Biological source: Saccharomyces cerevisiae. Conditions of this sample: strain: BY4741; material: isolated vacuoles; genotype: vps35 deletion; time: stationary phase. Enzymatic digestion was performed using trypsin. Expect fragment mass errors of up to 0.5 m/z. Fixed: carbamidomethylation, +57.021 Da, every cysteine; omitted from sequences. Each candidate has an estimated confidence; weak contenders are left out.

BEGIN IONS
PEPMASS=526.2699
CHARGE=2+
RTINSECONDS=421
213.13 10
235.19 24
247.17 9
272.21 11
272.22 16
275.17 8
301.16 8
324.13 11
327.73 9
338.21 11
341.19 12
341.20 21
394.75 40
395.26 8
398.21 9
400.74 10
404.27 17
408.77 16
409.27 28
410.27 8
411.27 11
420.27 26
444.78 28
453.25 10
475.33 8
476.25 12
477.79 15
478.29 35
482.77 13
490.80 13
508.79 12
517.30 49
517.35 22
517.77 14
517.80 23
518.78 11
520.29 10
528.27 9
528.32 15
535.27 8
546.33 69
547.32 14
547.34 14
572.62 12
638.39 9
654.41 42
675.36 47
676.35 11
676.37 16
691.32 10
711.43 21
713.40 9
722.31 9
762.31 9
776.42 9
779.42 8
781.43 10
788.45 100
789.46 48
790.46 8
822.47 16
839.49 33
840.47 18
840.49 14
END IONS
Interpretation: PDQGHLQTR (0.90)
Calculated mass: 1050.5207 Da
Explained intensity: 22%
Cleavages seen: 7 of 8
Protein's organism: Saccharomyces cerevisiae
Precursor neutral mass: 1050.525 Da
Residues the ladder does not order: T8-R9
Marked peaks: 213.13 [b(2)], 324.13 [b(3)-NH3], 327.73 [y(5)++], 341.20 [b(3)], 398.21 [b(4)], 404.27 [y(3)], 420.27 [y(7)++], 477.79 [y(8)++], 535.27 [b(5)], 654.41 [y(5)], 711.43 [y(6)], 776.42 [b(7)], 822.47 [y(7)-NH3], 839.49 [y(7)], 840.47 [y(7) iso1]